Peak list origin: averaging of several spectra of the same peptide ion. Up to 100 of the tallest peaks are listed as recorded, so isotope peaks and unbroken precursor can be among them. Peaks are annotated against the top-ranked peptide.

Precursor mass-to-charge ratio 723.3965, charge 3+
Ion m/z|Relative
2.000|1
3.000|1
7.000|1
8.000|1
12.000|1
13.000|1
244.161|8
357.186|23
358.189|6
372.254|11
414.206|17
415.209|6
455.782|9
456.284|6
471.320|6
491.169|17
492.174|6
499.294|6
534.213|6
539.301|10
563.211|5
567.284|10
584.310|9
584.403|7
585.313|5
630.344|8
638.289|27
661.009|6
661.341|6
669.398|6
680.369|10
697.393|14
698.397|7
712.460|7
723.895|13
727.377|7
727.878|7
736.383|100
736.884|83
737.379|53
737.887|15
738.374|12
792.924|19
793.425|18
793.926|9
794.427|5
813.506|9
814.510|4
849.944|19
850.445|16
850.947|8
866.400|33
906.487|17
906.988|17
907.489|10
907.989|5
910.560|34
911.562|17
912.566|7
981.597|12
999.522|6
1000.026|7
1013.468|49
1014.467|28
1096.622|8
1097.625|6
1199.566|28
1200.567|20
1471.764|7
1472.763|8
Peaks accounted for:
| m/z | ion |
|---|---|
| 736.383 | y13 2+ |
| 736.884 | y13 2+ iso1 |
| 737.379 | y13 2+ iso2 |
| 910.560 | y8 |
| 357.186 | b3 |
| 792.924 | y14 2+ |
| 849.944 | y15 2+ |
| 793.425 | y14 2+ iso1 |
| 911.562 | y8 iso1 |
| 906.988 | y16 2+ iso1 |
| 491.169 | int PDYD |
| 414.206 | int WLN |
| 906.487 | y16 2+ |
| 850.445 | y15 2+ iso1 |
| 737.887 | y13 2+ iso3 |
| 697.393 | b6 |
| 981.597 | y9 |
| 372.254 | y3 |
| 680.369 | b6-NH3 |
| 567.284 | b5-NH3 |
| 907.489 | y16 2+ iso2 |
| 793.926 | y14 2+ iso2 |
| 584.310 | b5 |
| 813.506 | y7 |
| 455.782 | y8 2+ |
| 244.161 | y2 |
| 850.947 | y15 2+ iso2 |
| 1472.763 | y13 iso1 |
| 1096.622 | y10 |
| 630.344 | y11 2+ |
| 1471.764 | y13 |
| 698.397 | b6 iso1 |
| 727.878 | y13-H2O 2+ iso1 |
| 584.403 | y5 |
| 712.460 | y6 |
| 912.566 | y8 iso2 |
| 727.377 | y13-H2O 2+ |
| 1000.026 | y17 2+ iso1 |
| 999.522 | y17 2+ |
| 471.320 | y4 |
| 358.189 | b3 iso1 |
| 1097.625 | y10 iso1 |
| 492.174 | int PDYD iso1 |
| 415.209 | int WLN iso1 |
| 669.398 | a6 |
| 456.284 | y8 2+ iso1 |
| 907.989 | y16 2+ iso3 |
| 585.313 | b5 iso1 |
| 794.427 | y14 2+ iso3 |
| 814.510 | y7 iso1 |
Proposed sequence: GLWLNIPDYDAPTQLVKPK - 0.99
Chemical formula: C102H158N24O28
Calculated monoisotopic mass: 2167.1677 Da
Matched intensity: 75%
Backbone bonds with an ion: 15 of 18
Source protein: Probable UDP-arabinopyranose mutase 1 (UPTG, P80607)
Protein positions: 175-193
Protein's organism: Zea mays

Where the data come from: In terms of species, the sample is from Zea mays. The fragments were produced by CID.